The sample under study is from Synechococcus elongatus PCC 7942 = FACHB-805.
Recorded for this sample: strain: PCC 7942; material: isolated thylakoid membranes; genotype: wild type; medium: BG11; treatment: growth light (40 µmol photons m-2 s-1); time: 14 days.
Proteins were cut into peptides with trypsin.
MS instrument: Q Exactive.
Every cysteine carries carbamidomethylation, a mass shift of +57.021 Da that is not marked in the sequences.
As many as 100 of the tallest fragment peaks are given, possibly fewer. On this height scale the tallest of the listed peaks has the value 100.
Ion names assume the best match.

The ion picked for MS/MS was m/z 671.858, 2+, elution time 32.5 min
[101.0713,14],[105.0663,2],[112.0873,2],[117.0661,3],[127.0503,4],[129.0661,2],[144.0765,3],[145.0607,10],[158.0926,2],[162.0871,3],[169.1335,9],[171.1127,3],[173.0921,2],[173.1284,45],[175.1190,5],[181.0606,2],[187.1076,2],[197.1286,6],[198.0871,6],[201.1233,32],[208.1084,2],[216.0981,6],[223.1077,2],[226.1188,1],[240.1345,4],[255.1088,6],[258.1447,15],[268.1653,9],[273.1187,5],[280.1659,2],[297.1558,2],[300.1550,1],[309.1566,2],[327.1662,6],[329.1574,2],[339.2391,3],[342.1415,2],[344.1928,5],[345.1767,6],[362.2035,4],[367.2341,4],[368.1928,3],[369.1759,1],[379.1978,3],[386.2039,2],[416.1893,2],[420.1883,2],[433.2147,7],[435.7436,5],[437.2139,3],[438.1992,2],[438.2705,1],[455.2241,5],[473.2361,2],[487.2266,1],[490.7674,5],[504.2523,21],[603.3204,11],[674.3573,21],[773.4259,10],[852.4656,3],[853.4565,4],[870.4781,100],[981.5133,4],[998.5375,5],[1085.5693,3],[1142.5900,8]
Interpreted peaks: 175.1190: y1, 433.2147: y5, 504.2523: y6, 603.3204: y7, 674.3573: y8, 773.4259: y9, 870.4781: y10, 435.7436: y10^2, 998.5375: y11, 1085.5693: y12, 1142.5900: y13, 201.1233: b2, 258.1447: b3, 345.1767: b4, 473.2361: b5, 158.0926: y1-NH3, 329.1574: y4-NH3, 416.1893: y5-NH3, 487.2266: y6-NH3, 852.4656: y10-H2O, 853.4565: y10-NH3, 981.5133: y11-NH3, 490.7674: y11-H2O^2, 240.1345: b3-H2O, 327.1662: b4-H2O, 455.2241: b5-H2O, 173.1284: a2, 117.0661: int(GS-CO), 127.0503: int(GS-H2O), 145.0607: int(GS), 169.1335: int(PV-CO), 171.1127: int(LG), 197.1286: int(PV), 198.0871: int(SQ-H2O), 216.0981: int(SQ), 226.1188: int(QP), 255.1088: int(GSQ-H2O), 268.1653: int(PVA), 273.1187: int(GSQ), 367.2341: int(PVAV), 386.2039: int(LGSQ), 438.2705: int(PVAVA), 101.0713: imm(Q), 112.0873: imm(R-NH3)
Top hit: SLGSQPVAVASGGGR (confidence 0.99)
Elemental formula: C55H95N19O20; Monoisotopic mass: 1341.7001 Da; Share of listed intensity explained: 88%; Cleavages seen: 10 of 14; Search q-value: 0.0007; Observed mass: 1341.701 Da; Order not fixed by the main ion series: S1-L2, S11-G14